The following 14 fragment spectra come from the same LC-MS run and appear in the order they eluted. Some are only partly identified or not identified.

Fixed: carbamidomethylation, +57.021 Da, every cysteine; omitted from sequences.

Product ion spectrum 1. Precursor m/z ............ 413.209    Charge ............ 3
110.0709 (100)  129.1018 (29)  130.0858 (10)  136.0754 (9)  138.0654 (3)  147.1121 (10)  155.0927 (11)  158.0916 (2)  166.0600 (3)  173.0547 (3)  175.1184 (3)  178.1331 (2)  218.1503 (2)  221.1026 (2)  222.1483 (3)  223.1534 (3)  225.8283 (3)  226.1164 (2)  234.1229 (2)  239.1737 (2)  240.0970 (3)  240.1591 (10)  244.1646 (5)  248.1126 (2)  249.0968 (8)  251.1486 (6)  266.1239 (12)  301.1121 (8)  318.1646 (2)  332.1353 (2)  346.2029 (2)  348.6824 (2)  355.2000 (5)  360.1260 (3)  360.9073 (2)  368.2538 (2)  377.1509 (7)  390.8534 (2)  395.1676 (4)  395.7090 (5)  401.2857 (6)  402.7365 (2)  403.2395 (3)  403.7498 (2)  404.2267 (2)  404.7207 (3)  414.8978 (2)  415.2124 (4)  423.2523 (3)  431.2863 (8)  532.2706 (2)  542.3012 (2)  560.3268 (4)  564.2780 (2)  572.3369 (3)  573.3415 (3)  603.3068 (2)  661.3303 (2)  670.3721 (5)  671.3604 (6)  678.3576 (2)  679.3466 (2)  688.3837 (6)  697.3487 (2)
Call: KSTAGSAAAM[Oxidation]AGAK
Assignment confidence: 0.90
Intensity explained: 16%
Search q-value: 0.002
Taxon: Homo sapiens
Neutral mass: 1236.605 Da
Order taken from the database: K1-S6, A9-M10, A11-G12
Assignments: {"y_1": 147.1121, "y_2": 218.1503, "y_4": 346.2029, "y_6": 564.2780, "y_7++": 318.1646, "b_6": 532.2706, "b_7": 603.3068, "y_1-H2O": 129.1018, "y_1-NH3": 130.0858}

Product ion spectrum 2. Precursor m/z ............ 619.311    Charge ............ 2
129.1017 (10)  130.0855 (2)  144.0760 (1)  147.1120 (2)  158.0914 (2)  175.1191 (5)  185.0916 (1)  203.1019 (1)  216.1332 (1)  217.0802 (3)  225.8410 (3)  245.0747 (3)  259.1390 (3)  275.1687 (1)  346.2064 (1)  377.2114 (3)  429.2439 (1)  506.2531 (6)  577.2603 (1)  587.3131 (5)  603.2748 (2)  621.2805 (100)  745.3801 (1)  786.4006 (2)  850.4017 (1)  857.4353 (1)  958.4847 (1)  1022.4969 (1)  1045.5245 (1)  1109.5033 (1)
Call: KSTAGSAAAM[Oxidation]AGAK
Assignment confidence: 0.90
Intensity explained: 19%
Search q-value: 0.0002
Taxon: Homo sapiens
Neutral mass: 1236.607 Da
Order taken from the database: K1-S2, T3-A4, G5-A9, G12-A13
Assignments: {"y_1": 147.1120, "y_3": 275.1687, "y_4": 346.2064, "y_10": 850.4017, "y_12": 1022.4969, "b_2": 216.1332, "b_9": 745.3801, "y_1-H2O": 129.1017, "y_1-NH3": 130.0855, "y_5-CH4SO": 429.2439, "y_10-CH4SO": 786.4006, "y_12-CH4SO": 958.4847, "y_13-CH4SO": 1045.5245, "precursor-CH4SO++": 587.3131}

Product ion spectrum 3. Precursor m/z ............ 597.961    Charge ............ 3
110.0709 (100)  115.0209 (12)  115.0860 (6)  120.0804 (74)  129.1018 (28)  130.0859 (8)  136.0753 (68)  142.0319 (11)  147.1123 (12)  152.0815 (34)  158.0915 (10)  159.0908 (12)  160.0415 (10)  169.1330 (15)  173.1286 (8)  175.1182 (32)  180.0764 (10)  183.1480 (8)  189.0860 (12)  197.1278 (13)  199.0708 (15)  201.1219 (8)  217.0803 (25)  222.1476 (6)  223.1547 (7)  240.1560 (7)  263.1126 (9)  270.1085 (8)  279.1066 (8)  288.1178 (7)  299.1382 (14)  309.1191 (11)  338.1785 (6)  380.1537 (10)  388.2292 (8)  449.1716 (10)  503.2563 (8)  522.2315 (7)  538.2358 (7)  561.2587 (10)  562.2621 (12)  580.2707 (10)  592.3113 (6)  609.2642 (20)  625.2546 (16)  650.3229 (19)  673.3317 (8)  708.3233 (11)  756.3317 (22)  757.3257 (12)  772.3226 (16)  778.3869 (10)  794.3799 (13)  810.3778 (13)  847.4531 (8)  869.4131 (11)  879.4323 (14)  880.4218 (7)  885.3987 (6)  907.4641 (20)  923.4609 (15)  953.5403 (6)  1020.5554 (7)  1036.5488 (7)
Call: KINM[Oxidation]SGYILFSSEMR
Assignment confidence: 0.99
Intensity explained: 30%
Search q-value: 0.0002
Taxon: Homo sapiens
Neutral mass: 1790.861 Da
Order taken from the database: K1-Y7, S12-M14
Assignments: {"y_1": 175.1182, "y_4": 522.2315, "y_5": 609.2642, "y_6": 756.3317, "y_7": 869.4131, "b_7": 810.3778, "b_8": 923.4609, "b_9": 1036.5488, "b_10++": 592.3113, "y_1-NH3": 158.0915, "F immonium": 120.0804, "Y immonium": 136.0753}

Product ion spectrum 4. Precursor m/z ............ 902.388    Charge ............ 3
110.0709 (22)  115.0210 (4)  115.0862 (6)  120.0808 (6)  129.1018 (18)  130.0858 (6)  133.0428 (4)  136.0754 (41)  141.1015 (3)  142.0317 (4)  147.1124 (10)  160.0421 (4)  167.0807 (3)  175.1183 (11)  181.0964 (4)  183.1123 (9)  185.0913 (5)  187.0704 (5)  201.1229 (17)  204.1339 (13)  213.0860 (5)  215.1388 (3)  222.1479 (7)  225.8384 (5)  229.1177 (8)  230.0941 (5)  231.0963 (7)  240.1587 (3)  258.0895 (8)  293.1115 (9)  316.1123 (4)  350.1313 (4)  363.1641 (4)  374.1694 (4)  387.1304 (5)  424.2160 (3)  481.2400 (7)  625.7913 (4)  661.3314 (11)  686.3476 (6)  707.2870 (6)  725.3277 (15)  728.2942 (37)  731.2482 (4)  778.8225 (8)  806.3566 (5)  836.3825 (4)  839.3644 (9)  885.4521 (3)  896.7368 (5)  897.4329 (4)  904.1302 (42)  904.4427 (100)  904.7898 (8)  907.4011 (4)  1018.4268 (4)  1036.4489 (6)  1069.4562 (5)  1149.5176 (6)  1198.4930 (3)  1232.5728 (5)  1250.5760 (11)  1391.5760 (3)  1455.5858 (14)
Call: EVYEGEVTELTPCETENPM[Oxidation]GGYGK
Assignment confidence: 0.99
Intensity explained: 55%
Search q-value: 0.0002
Taxon: Homo sapiens
Neutral mass: 2704.142 Da
Order taken from the database: E1-V2, Y3-E6, P12-C13, T15-E16, P18-M19, G21-Y22
Assignments: {"y_1": 147.1124, "y_2": 204.1339, "y_4": 424.2160, "y_5": 481.2400, "y_7": 725.3277, "y_7++": 363.1641, "y_8": 839.3644, "y_10": 1069.4562, "y_11": 1198.4930, "y_13": 1455.5858, "y_13++": 728.2942, "y_14++": 778.8225, "b_2": 229.1177, "b_6": 707.2870, "b_7": 806.3566, "b_8": 907.4011, "b_9": 1036.4489, "b_10": 1149.5176, "b_11": 1250.5760, "y_1-H2O": 129.1018, "y_1-NH3": 130.0858, "y_7-CH4SO": 661.3314, "b_3-H2O": 374.1694, "b_9-H2O": 1018.4268, "b_11-H2O": 1232.5728, "a_2": 201.1229, "internal EG": 187.0704, "internal TE-H2O": 213.0860, "internal LT": 215.1388, "internal PC-CO": 230.0941, "internal TE": 231.0963, "internal PC": 258.0895, "internal YE": 293.1115, "internal EGE": 316.1123, "internal YEG": 350.1313, "internal PCE": 387.1304, "C(cam) immonium": 133.0428, "Y immonium": 136.0754}

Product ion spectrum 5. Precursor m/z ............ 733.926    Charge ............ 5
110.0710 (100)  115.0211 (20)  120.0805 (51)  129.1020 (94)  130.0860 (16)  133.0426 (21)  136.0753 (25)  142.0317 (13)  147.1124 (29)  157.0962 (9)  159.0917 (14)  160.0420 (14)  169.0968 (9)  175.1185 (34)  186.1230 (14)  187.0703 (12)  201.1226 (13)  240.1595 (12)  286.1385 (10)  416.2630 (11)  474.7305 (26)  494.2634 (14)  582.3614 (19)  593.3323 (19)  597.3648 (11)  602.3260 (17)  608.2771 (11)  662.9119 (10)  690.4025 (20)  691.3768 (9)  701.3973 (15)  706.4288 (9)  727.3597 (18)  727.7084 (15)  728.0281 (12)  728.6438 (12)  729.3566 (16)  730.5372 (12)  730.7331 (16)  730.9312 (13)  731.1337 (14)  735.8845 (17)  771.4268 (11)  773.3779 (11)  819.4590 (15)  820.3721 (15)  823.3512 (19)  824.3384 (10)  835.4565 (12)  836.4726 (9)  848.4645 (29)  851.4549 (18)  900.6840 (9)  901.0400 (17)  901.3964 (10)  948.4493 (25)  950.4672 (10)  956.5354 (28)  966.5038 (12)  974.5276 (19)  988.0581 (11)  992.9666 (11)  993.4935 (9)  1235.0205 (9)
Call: GKAESLIHCSQCENSGHPSCLDMTMELVSM[Oxidation]IK
Assignment confidence: 0.90
Intensity explained: 41%
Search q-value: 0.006
Taxon: Homo sapiens
Neutral mass: 3664.594 Da
Order taken from the database: G1-K2, A3-H8, C9-D22, M23-T24, S29-I31
Assignments: {"y_1": 147.1124, "y_4": 494.2634, "y_5": 593.3323, "y_6": 706.4288, "y_7": 835.4565, "y_8": 966.5038, "b_2": 186.1230, "b_8": 836.4726, "b_22+++": 823.3512, "y_1-H2O": 129.1020, "y_1-NH3": 130.0860, "b_2-NH3": 169.0968, "b_3-H2O++": 120.0805, "precursor-NH3^5": 730.5372, "H immonium": 110.0710, "C(cam) immonium": 133.0426, "precursor-NH3^5 iso1": 730.7331, "precursor-NH3^5 iso2": 730.9312, "precursor-NH3^5 iso3": 731.1337}

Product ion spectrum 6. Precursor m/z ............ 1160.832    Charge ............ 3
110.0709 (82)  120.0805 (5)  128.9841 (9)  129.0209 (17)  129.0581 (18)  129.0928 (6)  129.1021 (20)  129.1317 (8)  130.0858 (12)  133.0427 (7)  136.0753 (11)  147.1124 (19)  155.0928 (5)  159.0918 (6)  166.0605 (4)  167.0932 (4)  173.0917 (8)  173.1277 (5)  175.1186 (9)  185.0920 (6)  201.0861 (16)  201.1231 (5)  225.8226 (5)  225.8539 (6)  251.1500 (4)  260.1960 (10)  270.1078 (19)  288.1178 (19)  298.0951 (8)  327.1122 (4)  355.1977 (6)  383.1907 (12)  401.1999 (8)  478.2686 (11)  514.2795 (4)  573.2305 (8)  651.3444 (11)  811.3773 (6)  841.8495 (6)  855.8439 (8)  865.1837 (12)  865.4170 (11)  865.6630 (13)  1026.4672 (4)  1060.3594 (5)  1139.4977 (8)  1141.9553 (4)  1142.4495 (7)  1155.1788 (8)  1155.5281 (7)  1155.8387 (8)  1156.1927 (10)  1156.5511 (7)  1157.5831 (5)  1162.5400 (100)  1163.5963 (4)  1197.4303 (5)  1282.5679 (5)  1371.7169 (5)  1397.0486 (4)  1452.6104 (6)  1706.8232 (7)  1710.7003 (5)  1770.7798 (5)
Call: AESLIHCSQCENSGHPSCLDM[Oxidation]TMELVSMIK
Assignment confidence: 0.45
Also possible: AESLIHCSQCENSGHPSCLDMTM[Oxidation]ELVSMIK - 0.40
Taxon: Homo sapiens
Neutral mass: 3479.474 Da
Assignments for the leading candidate: {"y_1": 147.1124, "y_2": 260.1960, "y_4": 478.2686, "y_15": 1770.7798, "b_2": 201.0861, "b_3": 288.1178, "b_4": 401.1999, "b_5": 514.2795, "b_6": 651.3444, "b_7": 811.3773, "b_9": 1026.4672, "b_15": 1710.7003, "b_15++": 855.8439, "b_20++": 1141.9553, "b_25++": 1452.6104, "y_1-H2O": 129.1021, "y_1-NH3": 130.0858, "y_20-NH3++": 1139.4977, "b_3-H2O": 270.1078, "b_4-H2O": 383.1907, "a_2": 173.0917, "precursor-NH3+++": 1155.1788, "internal SL-CO": 173.1277, "internal PS": 185.0920, "internal SL": 201.1231, "internal IH": 251.1500, "internal HC": 298.0951, "internal PSCLD": 573.2305, "H immonium": 110.0709, "C(cam) immonium": 133.0427, "b_20++ iso1": 1142.4495}

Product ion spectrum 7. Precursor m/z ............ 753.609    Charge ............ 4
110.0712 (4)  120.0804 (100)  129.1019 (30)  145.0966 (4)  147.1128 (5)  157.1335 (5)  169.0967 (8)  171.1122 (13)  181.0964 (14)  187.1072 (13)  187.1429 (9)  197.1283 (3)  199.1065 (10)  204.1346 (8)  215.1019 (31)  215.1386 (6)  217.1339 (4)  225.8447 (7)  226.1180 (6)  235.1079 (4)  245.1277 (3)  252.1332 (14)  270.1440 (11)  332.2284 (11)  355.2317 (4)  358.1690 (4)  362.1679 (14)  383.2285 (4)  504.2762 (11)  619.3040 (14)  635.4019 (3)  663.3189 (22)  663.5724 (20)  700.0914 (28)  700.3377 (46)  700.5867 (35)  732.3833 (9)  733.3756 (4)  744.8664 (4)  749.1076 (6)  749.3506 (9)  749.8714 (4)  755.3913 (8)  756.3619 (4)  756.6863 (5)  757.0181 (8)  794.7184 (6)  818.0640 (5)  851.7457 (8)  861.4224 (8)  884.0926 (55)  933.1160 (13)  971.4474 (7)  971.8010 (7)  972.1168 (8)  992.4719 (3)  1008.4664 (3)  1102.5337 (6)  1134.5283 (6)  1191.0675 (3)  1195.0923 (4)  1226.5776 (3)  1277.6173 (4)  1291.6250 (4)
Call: VDFPTAIGMVVERDDGSTLM[Oxidation]EIDGDKGK
Assignment confidence: 0.60
Also possible: VDFPTAIGM[Oxidation]VVERDDGSTLMEIDGDKGK - 0.35
Taxon: Homo sapiens
Neutral mass: 3010.407 Da
Assignments for the leading candidate: {"y_1": 147.1128, "y_2": 204.1346, "y_3": 332.2284, "y_5": 504.2762, "y_6": 619.3040, "y_7": 732.3833, "y_8": 861.4224, "y_9": 1008.4664, "y_21++": 1134.5283, "y_21+++": 756.6863, "y_22++": 1191.0675, "y_23++": 1226.5776, "y_23+++": 818.0640, "y_24+++": 851.7457, "y_25+++": 884.0926, "y_25++++": 663.3189, "y_26+++": 933.1160, "y_26++++": 700.0914, "y_27+++": 971.4474, "b_2": 215.1019, "b_3": 362.1679, "y_1-H2O": 129.1019, "y_12-H2O": 1291.6250, "y_21-CH4SO++": 1102.5337, "a_2": 187.1072, "precursor-H2O++++": 749.1076, "precursor-NH3++++": 749.3506, "internal IG": 171.1122, "internal PT-H2O": 181.0964, "internal TL-CO": 187.1429, "internal TL-H2O": 197.1283, "internal PT": 199.1065, "internal TL": 215.1386, "internal FP-CO": 217.1339, "internal FP": 245.1277, "internal PTA-H2O": 252.1332, "internal PTA": 270.1440, "internal GDKG": 358.1690, "internal PTAI": 383.2285, "F immonium": 120.0804, "y_25++++ iso1": 663.5724, "y_26++++ iso1": 700.3377, "y_26++++ iso2": 700.5867, "y_21+++ iso1": 757.0181}

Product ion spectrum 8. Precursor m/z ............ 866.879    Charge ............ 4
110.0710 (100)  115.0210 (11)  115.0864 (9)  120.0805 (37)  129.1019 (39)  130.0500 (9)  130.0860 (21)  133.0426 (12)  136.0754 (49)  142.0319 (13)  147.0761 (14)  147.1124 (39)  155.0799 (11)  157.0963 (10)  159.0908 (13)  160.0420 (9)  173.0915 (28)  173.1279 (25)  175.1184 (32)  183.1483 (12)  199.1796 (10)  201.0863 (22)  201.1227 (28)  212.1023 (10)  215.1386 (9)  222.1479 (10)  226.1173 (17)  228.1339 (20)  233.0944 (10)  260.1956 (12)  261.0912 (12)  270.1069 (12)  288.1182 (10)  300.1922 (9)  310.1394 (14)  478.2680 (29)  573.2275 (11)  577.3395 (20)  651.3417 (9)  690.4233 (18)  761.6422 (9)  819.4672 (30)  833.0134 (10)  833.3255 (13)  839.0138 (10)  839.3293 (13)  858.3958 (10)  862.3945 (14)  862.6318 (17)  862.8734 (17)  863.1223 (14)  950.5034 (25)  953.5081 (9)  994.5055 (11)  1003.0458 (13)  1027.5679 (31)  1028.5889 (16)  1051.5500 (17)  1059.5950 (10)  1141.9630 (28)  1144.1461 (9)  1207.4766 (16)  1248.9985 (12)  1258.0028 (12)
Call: AESLIHCSQCENSGHPSCLDMTMELVSMIK
Assignment confidence: 0.90
Intensity explained: 55%
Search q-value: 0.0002
Taxon: Homo sapiens
Neutral mass: 3463.487 Da
Order taken from the database: A1-E2, L4-H6, C7-D20, S27-M28
Assignments: {"y_1": 147.1124, "y_2": 260.1956, "y_4": 478.2680, "y_5": 577.3395, "y_6": 690.4233, "y_7": 819.4672, "y_8": 950.5034, "y_9": 1051.5500, "b_2": 201.0863, "b_3": 288.1182, "b_6": 651.3417, "b_20++": 1141.9630, "b_20+++": 761.6422, "b_21++": 1207.4766, "b_22++": 1258.0028, "b_22+++": 839.0138, "y_1-H2O": 129.1019, "y_1-NH3": 130.0860, "b_3-H2O": 270.1069, "b_22-H2O++": 1248.9985, "a_2": 173.0915, "precursor-NH3++++": 862.6318, "internal SL-CO": 173.1279, "internal SL": 201.1227, "internal MT": 233.0944, "internal ME": 261.0912, "internal LVS": 300.1922, "H immonium": 110.0710, "C(cam) immonium": 133.0426}

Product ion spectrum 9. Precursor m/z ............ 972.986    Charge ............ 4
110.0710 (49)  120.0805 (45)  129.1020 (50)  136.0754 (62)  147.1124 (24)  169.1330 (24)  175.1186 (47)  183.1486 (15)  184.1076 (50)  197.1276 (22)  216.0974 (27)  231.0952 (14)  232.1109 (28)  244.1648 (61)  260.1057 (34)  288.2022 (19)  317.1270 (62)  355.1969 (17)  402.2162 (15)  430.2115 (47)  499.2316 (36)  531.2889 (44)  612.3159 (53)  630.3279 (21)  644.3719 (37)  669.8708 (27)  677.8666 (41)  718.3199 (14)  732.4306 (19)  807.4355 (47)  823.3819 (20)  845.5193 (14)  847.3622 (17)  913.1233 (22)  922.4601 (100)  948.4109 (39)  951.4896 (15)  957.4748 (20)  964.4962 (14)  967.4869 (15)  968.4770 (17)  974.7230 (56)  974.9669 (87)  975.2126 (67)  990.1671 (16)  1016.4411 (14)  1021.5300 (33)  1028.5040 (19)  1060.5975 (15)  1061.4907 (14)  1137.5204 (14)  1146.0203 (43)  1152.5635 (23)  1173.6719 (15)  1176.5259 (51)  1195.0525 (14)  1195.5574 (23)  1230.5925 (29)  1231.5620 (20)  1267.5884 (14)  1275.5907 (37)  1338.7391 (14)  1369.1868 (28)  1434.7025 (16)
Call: KYLEVVLNTLQQASQAQVDKSDYDMVDYLNELR
Assignment confidence: 0.90
Intensity explained: 30%
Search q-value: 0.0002
Taxon: Homo sapiens
Neutral mass: 3887.915 Da
Order taken from the database: K1-V6, N8-T9, Q11-A13, S14-Y23, N30-E31
Assignments: {"y_1": 175.1186, "y_2": 288.2022, "y_4": 531.2889, "y_5": 644.3719, "y_6": 807.4355, "y_7": 922.4601, "y_8": 1021.5300, "y_9": 1152.5635, "y_10": 1267.5884, "y_20++": 1195.0525, "b_6": 732.4306, "b_7": 845.5193, "b_9": 1060.5975, "b_10": 1173.6719, "b_24++": 1369.1868, "b_24+++": 913.1233, "b_25++": 1434.7025, "precursor-H2O++++": 968.4770, "Y immonium": 136.0754, "y_20++ iso1": 1195.5574}

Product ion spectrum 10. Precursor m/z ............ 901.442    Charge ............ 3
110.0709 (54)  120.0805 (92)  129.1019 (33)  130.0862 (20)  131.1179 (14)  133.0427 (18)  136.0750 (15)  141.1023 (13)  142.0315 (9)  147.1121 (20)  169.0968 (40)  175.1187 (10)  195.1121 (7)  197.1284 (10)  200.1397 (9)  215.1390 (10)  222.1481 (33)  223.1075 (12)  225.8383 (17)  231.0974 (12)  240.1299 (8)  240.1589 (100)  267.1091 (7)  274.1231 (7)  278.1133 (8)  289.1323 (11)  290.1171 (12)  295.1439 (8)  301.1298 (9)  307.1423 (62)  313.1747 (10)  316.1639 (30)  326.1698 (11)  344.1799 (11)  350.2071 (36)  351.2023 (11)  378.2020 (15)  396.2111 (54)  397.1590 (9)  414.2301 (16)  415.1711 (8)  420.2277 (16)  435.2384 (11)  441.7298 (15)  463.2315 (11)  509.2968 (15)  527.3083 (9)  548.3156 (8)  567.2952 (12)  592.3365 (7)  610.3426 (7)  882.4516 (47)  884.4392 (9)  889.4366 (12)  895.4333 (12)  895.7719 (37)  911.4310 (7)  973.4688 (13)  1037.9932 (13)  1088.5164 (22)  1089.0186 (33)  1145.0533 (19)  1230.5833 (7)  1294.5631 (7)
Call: REKLTELM[Oxidation]FEHYNIPAFFLCK
Assignment confidence: 0.90
Intensity explained: 51%
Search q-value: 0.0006
Taxon: Homo sapiens
Neutral mass: 2701.304 Da
Order taken from the database: R1-K3, L7-I14, P15-F17
Assignments: {"y_1": 147.1121, "y_2": 307.1423, "y_3": 420.2277, "y_4": 567.2952, "y_7": 882.4516, "y_7++": 441.7298, "y_15++": 973.4688, "y_16++": 1037.9932, "y_17++": 1088.5164, "y_18++": 1145.0533, "y_1-H2O": 129.1019, "y_1-NH3": 130.0862, "y_2-H2O": 289.1323, "y_2-NH3": 290.1171, "precursor-NH3+++": 895.7719, "internal PAF": 316.1639, "internal LTE-H2O": 326.1698, "internal LTE": 344.1799, "internal HYN": 415.1711, "internal PAFF": 463.2315, "H immonium": 110.0709, "F immonium": 120.0805, "C(cam) immonium": 133.0427, "Y immonium": 136.0750, "y_17++ iso1": 1089.0186}

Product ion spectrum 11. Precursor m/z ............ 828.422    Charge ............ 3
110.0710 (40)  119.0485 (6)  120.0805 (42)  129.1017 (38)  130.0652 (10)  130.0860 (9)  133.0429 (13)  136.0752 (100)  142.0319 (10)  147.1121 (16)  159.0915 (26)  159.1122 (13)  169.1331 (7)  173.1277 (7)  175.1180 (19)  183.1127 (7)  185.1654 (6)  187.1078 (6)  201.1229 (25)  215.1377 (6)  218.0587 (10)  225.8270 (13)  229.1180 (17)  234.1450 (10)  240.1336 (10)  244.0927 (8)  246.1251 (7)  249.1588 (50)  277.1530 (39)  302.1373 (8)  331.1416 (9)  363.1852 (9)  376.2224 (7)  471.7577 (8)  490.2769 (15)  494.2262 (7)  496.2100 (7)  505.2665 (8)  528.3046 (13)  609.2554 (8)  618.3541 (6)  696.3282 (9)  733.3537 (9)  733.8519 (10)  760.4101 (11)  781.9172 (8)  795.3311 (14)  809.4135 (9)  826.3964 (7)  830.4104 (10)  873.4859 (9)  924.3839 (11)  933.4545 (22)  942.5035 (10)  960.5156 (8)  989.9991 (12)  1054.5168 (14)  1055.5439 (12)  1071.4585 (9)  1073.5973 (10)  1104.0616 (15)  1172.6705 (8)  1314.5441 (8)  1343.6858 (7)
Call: YLVELGCIKPLCDLLTVM[Oxidation]DSK
Assignment confidence: 0.90
Intensity explained: 44%
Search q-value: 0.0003
Taxon: Homo sapiens
Neutral mass: 2482.244 Da
Order taken from the database: Y1-L2, G6-L14, T16-V17, M18-D19
Assignments: {"y_1": 147.1121, "y_2": 234.1450, "y_4": 496.2100, "y_6": 696.3282, "y_7": 809.4135, "y_16++": 933.4545, "y_17++": 989.9991, "y_18++": 1054.5168, "y_19++": 1104.0616, "b_2": 277.1530, "b_3": 376.2224, "b_4": 505.2665, "b_5": 618.3541, "y_1-H2O": 129.1017, "y_1-NH3": 130.0860, "y_12-CH4SO": 1343.6858, "a_2": 249.1588, "internal LGC": 331.1416, "C(cam) immonium": 133.0429, "Y immonium": 136.0752}

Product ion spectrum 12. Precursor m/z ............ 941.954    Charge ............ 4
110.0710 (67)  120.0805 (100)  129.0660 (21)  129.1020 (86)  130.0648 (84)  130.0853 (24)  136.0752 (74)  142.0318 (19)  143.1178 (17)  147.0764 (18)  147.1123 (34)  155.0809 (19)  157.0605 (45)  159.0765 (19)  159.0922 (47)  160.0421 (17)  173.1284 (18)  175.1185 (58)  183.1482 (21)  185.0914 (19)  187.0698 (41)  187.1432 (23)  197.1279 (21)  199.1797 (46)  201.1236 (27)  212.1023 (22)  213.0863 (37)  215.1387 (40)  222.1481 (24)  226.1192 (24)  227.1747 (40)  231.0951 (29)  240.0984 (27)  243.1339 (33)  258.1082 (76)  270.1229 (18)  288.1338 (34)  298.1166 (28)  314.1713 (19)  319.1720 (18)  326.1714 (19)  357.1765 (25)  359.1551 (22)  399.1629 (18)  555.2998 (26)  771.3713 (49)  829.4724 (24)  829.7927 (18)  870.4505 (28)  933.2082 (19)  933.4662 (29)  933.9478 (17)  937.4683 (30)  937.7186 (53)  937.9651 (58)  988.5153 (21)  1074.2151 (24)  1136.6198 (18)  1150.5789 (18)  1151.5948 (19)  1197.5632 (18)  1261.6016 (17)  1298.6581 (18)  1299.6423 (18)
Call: EWTEQETLLLLEALEM[Oxidation]YKDDWNKVSEHVGSR
Assignment confidence: 0.90
Intensity explained: 27%
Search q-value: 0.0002
Neutral mass: 3763.787 Da
Order taken from the database: E1-L10, L11-D20, W21-K23, S25-E26, H27-V28, G29-S30
Assignments: {"y_1": 175.1185, "y_3": 319.1720, "y_5": 555.2998, "y_7": 771.3713, "y_8": 870.4505, "y_11": 1298.6581, "y_21++": 1261.6016, "b_30+++": 1197.5632, "b_2-H2O": 298.1166, "b_3-H2O": 399.1629, "a_2": 288.1338, "internal LEA": 314.1713, "internal TEQ": 359.1551, "H immonium": 110.0710, "Y immonium": 136.0752, "W immonium": 159.0922}

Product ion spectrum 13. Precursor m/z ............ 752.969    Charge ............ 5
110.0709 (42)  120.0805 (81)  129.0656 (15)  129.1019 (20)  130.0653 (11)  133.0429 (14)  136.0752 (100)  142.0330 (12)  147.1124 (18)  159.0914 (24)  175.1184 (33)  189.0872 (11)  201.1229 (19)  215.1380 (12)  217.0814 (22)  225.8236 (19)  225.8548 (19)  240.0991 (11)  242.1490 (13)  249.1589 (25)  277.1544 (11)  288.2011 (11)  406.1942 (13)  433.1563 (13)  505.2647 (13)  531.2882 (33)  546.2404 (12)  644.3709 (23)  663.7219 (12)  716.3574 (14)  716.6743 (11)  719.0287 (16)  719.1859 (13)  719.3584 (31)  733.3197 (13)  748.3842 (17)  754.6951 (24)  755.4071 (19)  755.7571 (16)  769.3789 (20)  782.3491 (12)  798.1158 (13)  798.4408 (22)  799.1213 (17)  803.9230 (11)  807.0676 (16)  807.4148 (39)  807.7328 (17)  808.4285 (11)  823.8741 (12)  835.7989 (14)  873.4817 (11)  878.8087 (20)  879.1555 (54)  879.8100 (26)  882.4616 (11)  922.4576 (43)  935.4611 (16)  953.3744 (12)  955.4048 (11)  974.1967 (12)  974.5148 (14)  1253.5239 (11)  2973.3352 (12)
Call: YLEVVLNTLQQASQAQVDKSDYDMVDYLNELR
Assignment confidence: 0.90
Intensity explained: 24%
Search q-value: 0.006
Taxon: Homo sapiens
Neutral mass: 3759.809 Da
Order taken from the database: Y1-L2, V5-V25, D26-Y27, N29-E30
Assignments: {"y_1": 175.1184, "y_2": 288.2011, "y_4": 531.2882, "y_5": 644.3709, "y_7": 922.4576, "b_2": 277.1544, "b_3": 406.1942, "b_4": 505.2647, "a_2": 249.1589, "Y immonium": 136.0752}

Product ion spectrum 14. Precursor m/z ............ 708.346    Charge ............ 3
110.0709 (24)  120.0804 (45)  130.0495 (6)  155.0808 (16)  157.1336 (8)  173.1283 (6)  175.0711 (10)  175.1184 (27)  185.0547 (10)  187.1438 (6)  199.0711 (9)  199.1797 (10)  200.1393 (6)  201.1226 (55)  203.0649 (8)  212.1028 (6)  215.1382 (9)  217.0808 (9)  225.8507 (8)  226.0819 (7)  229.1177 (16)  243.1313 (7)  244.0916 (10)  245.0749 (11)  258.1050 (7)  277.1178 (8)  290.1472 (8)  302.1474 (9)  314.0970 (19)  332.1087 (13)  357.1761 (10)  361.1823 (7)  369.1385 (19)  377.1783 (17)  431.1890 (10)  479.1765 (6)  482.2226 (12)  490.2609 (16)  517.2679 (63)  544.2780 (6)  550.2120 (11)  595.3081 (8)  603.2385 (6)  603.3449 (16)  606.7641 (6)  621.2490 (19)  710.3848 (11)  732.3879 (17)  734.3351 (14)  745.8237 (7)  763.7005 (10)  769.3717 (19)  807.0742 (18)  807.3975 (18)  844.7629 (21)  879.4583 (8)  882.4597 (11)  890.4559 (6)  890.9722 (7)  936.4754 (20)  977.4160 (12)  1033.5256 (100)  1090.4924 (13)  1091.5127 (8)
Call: DSEFAAIENLPGFELLSDR
Assignment confidence: 0.99
Intensity explained: 69%
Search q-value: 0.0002
Taxon: Homo sapiens
Neutral mass: 2122.016 Da
Order taken from the database: D1-S2, E8-N9
Assignments: {"y_1": 175.1184, "y_2": 290.1472, "y_3": 377.1783, "y_4": 490.2609, "y_5": 603.3449, "y_6": 732.3879, "y_7": 879.4583, "y_8": 936.4754, "y_9": 1033.5256, "y_9++": 517.2679, "b_2": 203.0649, "b_3": 332.1087, "b_4": 479.1765, "b_5": 550.2120, "b_6": 621.2490, "b_7": 734.3351, "b_9": 977.4160, "b_10": 1090.4924, "b_2-H2O": 185.0547, "b_3-H2O": 314.0970, "b_6-H2O": 603.2385, "a_2": 175.0711, "internal PG": 155.0808, "internal LS-CO": 173.1283, "internal SE-H2O": 199.0711, "internal LS": 201.1226, "internal IE-CO": 215.1382, "internal SE": 217.0808, "internal EN-H2O": 226.0819, "internal IE": 243.1313, "internal EN": 244.0916, "internal EF": 277.1178, "internal PGF": 302.1474, "internal IEN": 357.1761, "internal PGFE": 431.1890, "internal PGFEL": 544.2780, "F immonium": 120.0804}

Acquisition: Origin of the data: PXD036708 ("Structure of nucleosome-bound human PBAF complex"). Source organism: Homo sapiens. Structural study of the recombinant 13-subunit human PBAF chromatin remodeling complex bound to an in vitro acetylated nucleosome in the ADP-BeF3 state. Cross-linking mass spectrometry of the PBAF-nucleosome complex supported cryo-EM model building; the three runs are repeat injections of one cross-linked sample. PBAF (expressed in Expi293F cells) mixed 1:1 with acetylated nucleosome plus ADP-BeF3, cross-linked with DSS, acetone precipitated, reduced, alkylated, trypsin digested, C18 desalted; EASY-nLC, Q Exactive DDA, pLink2 analysis. Enzymatic digestion was performed using trypsin. Mass spectrometer: Q Exactive. Fragmentation method: HCD.